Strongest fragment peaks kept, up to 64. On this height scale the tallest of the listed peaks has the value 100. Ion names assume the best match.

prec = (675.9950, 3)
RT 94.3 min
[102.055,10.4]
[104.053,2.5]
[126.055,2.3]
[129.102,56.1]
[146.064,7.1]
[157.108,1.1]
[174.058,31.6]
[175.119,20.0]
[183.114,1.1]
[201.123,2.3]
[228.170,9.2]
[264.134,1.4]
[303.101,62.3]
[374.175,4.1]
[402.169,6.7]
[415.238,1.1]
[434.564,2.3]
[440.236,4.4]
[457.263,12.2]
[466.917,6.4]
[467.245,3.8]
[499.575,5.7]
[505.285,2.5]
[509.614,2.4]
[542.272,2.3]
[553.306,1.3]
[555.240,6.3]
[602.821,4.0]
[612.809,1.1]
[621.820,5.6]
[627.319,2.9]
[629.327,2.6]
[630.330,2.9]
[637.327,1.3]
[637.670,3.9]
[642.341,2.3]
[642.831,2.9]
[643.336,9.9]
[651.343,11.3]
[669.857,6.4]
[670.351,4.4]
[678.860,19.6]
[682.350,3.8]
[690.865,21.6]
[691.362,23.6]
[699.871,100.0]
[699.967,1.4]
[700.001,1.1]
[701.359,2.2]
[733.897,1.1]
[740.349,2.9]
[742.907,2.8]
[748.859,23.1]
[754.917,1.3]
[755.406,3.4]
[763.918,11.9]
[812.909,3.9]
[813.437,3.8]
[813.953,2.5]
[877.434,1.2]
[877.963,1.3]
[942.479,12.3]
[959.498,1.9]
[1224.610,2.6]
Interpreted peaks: 175.119 [y1 +R], 555.240 [y4 +S[+79.9663]GR], 748.859 [y13++], 812.909 [y14++ +K], 542.272 [y14+++], 174.058 [b1 +[+42.0106]-M], 303.101 [b2 +E], 402.169 [b3 +V], 627.319 [b5 +KP], 630.330 [b11++], 678.860 [b12++ +P], 157.108 [y1-H2O], 457.263 [y4-H3PO4], 602.821 [y11-H3PO4++], 651.343 [y12-H3PO4++], 699.871 [y13-H3PO4++], 740.349 [y13-NH3++], 763.918 [y14-H3PO4++], 621.820 [b11-NH3++], 669.857 [b12-H2O++], 670.351 [b12-NH3++], 146.064 [a1], 374.175 [a3], 643.336 [p-H3PO4+++], 228.170 [int VK], 505.285 [int PPPGR], 102.055 [E immonium], 104.053 [M immonium]
Match: [+42.0106]-MEVKPPPGRPQPDS[+79.9663]GRR
How sure: almost certain
Neutral mass: 2024.963 Da
Order not shown by the fragments: P6-Q11, S14-R16

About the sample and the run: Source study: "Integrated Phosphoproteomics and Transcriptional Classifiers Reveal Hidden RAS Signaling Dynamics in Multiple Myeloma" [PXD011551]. In terms of species, the sample is from Homo sapiens. Conditions of this sample: health: multiple myeloma; strain: MM.1S; extract: phosphopeptide enrichment (Fe3+-IMAC). Protein cleavage by trypsin. MS/MS on Q Exactive Plus, fragmentation by HCD.